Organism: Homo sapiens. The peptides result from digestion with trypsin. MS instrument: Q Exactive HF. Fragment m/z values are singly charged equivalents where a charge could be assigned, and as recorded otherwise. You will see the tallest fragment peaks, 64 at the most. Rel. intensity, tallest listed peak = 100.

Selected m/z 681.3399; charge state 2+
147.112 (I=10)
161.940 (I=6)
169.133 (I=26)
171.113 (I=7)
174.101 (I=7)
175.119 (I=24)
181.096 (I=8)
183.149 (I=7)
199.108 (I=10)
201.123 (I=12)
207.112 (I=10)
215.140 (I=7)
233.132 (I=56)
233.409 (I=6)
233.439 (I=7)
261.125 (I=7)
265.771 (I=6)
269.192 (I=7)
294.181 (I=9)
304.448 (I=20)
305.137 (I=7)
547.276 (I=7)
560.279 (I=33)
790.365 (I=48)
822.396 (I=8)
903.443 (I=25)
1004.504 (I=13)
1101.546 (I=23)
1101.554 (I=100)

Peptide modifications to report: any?
Yes (oxidation on M1).

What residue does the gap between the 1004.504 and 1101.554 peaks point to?
The spacing of 97.050 matches proline (P), whose residue mass is 97.053.

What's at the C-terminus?
The residue is arginine (R).

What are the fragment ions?
y11 1101.554; a2 233.132; y8 790.365; y9 903.443; y1 175.119; y10 1004.504; int PT 199.108; b3-CH4SO 294.181; int PT-H2O 181.096; int TL 215.140; int LG 171.113; b2 261.125; y5 547.276

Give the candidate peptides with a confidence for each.
1. M(+15.99)LPTLGGEEGVSR	secure, 99%

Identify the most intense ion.
Peak m/z 1101.554 -> y11: the last 11 residues (PTLGGEEGVSR), charge 1+.